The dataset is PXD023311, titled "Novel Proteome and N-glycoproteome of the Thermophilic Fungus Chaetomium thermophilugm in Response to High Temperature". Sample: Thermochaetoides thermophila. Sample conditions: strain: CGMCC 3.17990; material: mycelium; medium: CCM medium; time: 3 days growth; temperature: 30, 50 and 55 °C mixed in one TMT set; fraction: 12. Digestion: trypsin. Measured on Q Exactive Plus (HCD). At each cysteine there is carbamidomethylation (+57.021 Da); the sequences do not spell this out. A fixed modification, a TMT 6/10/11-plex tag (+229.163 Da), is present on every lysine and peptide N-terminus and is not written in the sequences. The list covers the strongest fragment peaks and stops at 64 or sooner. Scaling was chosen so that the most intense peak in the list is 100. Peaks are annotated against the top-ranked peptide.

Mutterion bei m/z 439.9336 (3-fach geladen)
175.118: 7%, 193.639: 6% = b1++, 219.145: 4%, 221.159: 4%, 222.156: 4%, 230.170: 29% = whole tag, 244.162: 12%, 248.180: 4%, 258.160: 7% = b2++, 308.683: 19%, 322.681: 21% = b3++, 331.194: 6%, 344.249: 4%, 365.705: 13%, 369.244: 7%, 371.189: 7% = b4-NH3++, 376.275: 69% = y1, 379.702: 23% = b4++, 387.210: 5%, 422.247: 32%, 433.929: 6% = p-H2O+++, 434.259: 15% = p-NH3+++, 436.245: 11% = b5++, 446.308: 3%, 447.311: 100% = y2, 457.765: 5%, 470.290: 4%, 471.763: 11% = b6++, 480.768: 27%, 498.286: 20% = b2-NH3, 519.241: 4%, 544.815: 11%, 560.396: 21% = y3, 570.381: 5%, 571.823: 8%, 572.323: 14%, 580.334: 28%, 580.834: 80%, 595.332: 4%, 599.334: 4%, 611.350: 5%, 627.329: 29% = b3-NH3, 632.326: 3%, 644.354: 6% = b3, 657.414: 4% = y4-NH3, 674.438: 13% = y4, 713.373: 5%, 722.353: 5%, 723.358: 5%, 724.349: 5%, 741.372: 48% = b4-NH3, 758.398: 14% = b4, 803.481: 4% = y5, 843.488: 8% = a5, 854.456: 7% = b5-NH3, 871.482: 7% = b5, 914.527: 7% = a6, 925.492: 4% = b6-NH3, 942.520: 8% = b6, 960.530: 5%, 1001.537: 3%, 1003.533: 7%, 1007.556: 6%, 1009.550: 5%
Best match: REENLAK
How sure: almost certain, 99%
Modifications: only the fixed ones
Molecular formula: C51[13C]8H102N14[15N]2O17
Mass error: -2.1 ppm
Intensity explained: 58%
Backbone bonds with an ion: 6 of 6
Source protein: Importin subunit alpha (CTHT_0052900, G0SDT2)
Position in protein: 41-47
Measured neutral mass: 1316.779 Da
Residues whose order the peaks leave open: none